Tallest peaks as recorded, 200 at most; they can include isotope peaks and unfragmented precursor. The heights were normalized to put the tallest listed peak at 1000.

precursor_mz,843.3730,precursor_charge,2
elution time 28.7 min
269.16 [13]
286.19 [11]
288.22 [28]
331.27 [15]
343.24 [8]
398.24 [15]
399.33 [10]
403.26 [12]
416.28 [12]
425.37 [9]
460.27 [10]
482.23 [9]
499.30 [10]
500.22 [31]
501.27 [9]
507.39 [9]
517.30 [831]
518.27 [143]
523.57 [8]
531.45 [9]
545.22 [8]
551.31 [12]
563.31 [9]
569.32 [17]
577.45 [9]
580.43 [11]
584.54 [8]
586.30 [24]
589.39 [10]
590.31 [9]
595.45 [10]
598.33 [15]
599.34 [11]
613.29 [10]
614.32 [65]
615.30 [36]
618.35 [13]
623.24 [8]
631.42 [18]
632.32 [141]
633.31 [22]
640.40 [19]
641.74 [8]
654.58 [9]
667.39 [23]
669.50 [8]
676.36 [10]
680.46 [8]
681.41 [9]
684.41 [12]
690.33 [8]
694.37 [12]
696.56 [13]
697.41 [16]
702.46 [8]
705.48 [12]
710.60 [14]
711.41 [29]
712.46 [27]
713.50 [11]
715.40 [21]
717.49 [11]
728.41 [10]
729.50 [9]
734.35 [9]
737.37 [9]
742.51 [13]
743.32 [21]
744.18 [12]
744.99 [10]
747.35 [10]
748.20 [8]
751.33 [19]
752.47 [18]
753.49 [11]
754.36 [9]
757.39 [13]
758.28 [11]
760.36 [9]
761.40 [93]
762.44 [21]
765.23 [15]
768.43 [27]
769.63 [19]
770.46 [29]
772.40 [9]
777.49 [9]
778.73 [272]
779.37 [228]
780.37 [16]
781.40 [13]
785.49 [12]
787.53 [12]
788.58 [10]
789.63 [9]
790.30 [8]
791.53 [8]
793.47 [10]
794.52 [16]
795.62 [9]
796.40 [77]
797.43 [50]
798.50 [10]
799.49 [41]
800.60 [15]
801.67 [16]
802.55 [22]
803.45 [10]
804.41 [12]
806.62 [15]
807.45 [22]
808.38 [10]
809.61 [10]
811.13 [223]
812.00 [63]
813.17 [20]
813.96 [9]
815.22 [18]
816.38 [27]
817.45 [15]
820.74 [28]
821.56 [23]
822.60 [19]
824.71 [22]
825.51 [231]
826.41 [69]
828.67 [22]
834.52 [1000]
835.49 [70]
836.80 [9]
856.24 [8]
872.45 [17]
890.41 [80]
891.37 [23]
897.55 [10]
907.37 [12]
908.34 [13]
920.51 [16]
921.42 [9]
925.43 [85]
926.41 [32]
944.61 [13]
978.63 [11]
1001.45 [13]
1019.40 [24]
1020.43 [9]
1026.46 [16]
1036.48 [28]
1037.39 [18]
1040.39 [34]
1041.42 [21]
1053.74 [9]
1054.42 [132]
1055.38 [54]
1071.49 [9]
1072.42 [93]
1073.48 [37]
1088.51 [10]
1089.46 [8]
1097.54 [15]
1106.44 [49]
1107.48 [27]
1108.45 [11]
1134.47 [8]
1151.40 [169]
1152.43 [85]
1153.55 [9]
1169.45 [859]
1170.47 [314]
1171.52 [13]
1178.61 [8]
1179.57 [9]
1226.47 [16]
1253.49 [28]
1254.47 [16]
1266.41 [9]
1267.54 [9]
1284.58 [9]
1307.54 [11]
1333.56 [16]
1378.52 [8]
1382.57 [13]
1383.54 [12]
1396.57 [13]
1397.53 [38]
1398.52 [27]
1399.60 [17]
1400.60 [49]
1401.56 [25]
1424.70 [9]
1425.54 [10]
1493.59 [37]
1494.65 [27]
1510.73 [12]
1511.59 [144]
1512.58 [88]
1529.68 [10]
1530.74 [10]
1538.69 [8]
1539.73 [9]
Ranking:
1. ERFFSEEEN(+0.98)GGIDR, 99%
Modifications: deamidation on N9
Molecular formula: C71H104N20O28
Precursor mass error: -0.9 ppm
Intensity explained: 65%
Bonds covered: 10 of 13
Measured neutral mass: 1684.731 Da
Marked peaks: 500.22 is y5-NH3 | 501.27 is y5-NH3 13C | 517.30 is y5 | 518.27 is y5 13C | 614.32 is y6-H2O | 632.32 is y6 | 633.31 is y6 13C | 667.39 is b5 | 743.32 is y7-H2O | 744.18 is y7-H2O 13C | 761.40 is y7 | 762.44 is y7 13C | 768.43 is a6 | 778.73 is y13²⁺ | 779.37 is b6-NH3 | 780.37 is b6-NH3 13C | 796.40 is b6 | 797.43 is b6 13C | 834.52 is parent-H2O²⁺ | 890.41 is y8 | 891.37 is y8 13C | 925.43 is b7 | 926.41 is b7 13C | 1019.40 is y9 | 1020.43 is y9 13C | 1036.48 is b8-H2O | 1037.39 is b8-H2O 13C | 1054.42 is b8 | 1055.38 is b8 13C | 1106.44 is y10 | 1107.48 is y10 13C | 1151.40 is b9-H2O | 1169.45 is b9 | 1170.47 is b9 13C | 1253.49 is y11 | 1254.47 is y11 13C | 1400.60 is y12 | 1401.56 is y12 13C | 1493.59 is b13-H2O | 1511.59 is b13 | 1512.58 is b13 13C

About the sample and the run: The sample: run type: standard; material: synthetic tryptic peptide pool. MS/MS on Orbitrap Fusion ETD, fragmentation by CID. Expect fragment mass errors of up to 0.5 m/z. No biological sample was used; the peptides were synthesised.